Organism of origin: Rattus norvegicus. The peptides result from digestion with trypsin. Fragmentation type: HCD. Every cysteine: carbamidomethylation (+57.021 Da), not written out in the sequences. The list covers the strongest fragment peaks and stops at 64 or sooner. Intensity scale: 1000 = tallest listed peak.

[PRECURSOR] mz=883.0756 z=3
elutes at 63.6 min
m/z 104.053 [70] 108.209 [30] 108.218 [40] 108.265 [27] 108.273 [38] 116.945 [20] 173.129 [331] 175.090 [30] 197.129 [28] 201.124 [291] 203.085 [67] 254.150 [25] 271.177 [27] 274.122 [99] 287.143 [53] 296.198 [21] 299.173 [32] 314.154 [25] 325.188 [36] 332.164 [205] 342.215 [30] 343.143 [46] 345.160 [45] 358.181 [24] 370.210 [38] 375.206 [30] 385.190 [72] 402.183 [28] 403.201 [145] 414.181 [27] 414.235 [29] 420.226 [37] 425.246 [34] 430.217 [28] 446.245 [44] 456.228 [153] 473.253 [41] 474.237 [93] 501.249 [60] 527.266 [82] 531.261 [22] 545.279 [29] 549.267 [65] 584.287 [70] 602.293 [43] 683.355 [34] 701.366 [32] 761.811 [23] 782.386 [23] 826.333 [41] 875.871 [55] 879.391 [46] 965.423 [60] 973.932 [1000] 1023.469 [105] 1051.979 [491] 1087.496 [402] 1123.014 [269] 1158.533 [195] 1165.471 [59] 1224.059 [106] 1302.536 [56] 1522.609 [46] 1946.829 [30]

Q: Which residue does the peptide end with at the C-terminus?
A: Lysine (K).

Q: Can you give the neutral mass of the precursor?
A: 2646.205 Da = 3 × (m/z − 1.00728).

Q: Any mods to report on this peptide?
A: None.

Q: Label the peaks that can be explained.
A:
immonium M: 104.053
a(2): 173.129
int. MA-28: 175.090
int. VP: 197.129
b(2): 201.124
int. MA: 203.085
int. GVP: 254.150
int. CL: 274.122
int. VPV: 296.198
int. AAGV: 299.173
b(3)-18: 314.154
int. AGVP: 325.188
b(3): 332.164
int. MAAA: 345.160
a(4): 375.206
b(4)-18: 385.190
b(4): 403.201
y(3): 420.226
a(5): 446.245
b(5)-18: 456.228
b(5): 474.237
b(6)-18: 527.266
y(4)-18: 531.261
b(6): 545.279
y(4): 549.267
b(7)-18: 584.287
b(7): 602.293
b(8)-18: 683.355
b(8): 701.366
y(13)^2+: 761.811
y(14)^2+: 826.333
y(15)^2+: 875.871
y(7): 879.391
y(17)-17^2+: 965.423
y(17)^2+: 973.932
y(18)^2+: 1023.469
y(19)^2+: 1051.979
y(20)^2+: 1087.496
y(21)^2+: 1123.014
y(22)^2+: 1158.533
y(10): 1165.471
y(23)^2+: 1224.059
y(11): 1302.536
y(13): 1522.609
y(17): 1946.829

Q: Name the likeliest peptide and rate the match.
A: SIMAAAGVPVVEGYHGNDQSDECLK
Probability: 0.99

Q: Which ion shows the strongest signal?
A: The peak at m/z 973.932 is the ion y(17)^2+, which here means the last 17 residues (PVVEGYHGNDQSDECLK), charge 2+.

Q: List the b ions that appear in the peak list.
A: b2, b3, b4, b5, b6, b7 and b8.

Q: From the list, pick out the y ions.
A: y3, y4, y7, y10, y11, y13, y14, y15, y17, y18, y19, y20, y21, y22 and y23.